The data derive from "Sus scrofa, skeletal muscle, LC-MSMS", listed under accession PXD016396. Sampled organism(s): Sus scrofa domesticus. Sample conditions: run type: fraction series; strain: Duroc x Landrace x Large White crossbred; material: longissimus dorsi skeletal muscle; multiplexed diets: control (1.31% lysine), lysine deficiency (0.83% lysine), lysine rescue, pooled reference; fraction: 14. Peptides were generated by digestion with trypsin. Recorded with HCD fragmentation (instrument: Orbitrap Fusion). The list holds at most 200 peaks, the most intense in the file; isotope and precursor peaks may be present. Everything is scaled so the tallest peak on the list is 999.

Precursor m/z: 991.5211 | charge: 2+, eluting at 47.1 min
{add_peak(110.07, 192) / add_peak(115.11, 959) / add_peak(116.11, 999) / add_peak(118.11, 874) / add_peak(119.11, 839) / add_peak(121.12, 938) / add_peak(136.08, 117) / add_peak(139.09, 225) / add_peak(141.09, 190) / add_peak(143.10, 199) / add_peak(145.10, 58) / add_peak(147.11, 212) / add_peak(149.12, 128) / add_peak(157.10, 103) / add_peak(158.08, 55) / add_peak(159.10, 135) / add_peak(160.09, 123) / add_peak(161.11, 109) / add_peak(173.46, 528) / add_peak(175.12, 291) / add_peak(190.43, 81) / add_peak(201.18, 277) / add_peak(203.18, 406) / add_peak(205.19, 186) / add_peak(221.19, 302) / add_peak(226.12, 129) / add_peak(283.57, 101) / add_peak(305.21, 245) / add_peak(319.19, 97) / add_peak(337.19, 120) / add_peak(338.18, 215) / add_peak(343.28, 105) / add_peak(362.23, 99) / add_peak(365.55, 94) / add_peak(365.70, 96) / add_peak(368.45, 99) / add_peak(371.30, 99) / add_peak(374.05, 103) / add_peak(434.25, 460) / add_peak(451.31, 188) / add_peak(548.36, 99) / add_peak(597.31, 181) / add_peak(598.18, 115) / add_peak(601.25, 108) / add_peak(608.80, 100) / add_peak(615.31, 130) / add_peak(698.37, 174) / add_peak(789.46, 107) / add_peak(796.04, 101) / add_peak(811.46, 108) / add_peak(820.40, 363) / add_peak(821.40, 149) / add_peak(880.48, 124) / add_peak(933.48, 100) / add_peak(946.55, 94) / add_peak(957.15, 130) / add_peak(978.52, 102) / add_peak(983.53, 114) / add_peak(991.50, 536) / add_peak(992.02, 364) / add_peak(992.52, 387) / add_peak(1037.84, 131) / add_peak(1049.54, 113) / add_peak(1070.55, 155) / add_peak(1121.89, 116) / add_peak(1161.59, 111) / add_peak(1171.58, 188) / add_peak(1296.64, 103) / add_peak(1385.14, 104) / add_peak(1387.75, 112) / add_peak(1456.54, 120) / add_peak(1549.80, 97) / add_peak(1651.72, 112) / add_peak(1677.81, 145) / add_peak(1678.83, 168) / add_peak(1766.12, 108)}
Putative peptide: [iTRAQ8plex]-EYTLTHLPQGAEYR
Estimated probability: 0.99
Formula: C82[13C]7H136N23[15N]O27
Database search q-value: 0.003
Order taken from the database: P8-Q9, G10-E12
Assigned peaks: 116.11 is reporter ion | 115.11 is reporter ion | 121.12 is reporter ion | 118.11 is reporter ion | 119.11 is reporter ion | 434.25 is b1 | 820.40 is y7 | 175.12 is y1 | 338.18 is y2 | 110.07 is imm H | 1171.58 is y10 | 597.31 is b2 | 698.37 is b3 | 1070.55 is y9 | 821.40 is y7 iso1 | 136.08 is imm Y | 1049.54 is b6 | 1387.75 is b9 | 811.46 is b4 | 933.48 is y8